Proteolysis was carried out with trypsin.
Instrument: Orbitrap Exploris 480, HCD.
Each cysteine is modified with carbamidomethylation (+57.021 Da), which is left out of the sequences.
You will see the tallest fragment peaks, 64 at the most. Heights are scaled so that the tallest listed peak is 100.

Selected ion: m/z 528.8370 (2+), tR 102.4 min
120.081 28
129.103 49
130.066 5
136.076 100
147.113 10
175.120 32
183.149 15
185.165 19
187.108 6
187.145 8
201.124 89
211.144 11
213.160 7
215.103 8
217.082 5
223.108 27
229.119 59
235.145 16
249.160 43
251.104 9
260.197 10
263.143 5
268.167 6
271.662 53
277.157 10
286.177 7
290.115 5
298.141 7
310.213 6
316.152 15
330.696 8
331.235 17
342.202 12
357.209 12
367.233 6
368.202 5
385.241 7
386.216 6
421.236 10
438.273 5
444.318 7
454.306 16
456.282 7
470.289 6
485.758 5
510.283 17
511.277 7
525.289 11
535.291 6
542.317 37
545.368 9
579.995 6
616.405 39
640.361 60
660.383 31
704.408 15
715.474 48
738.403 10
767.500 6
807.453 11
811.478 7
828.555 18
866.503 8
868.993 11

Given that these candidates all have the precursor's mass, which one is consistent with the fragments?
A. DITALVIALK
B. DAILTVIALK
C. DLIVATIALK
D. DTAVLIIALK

C, sequence DLIVATIALK. Per candidate, the matched b and y ions number 6 for A, 4 for B, 10 for C and 5 for D.

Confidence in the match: almost certain
Fragment matches:
| m/z | ion |
|---|---|
| 129.103 | y1-H2O+ |
| 147.113 | y1+ |
| 201.124 | a2+ |
| 229.119 | b2+ |
| 260.197 | y2+ |
| 268.167 | int ATI-H2O |
| 286.177 | int ATI |
| 331.235 | y3+ |
| 342.202 | b3+ |
| 444.318 | y4+ |
| 545.368 | y5+ |
| 616.405 | y6+ |
| 715.474 | y7+ |
| 828.555 | y8+ |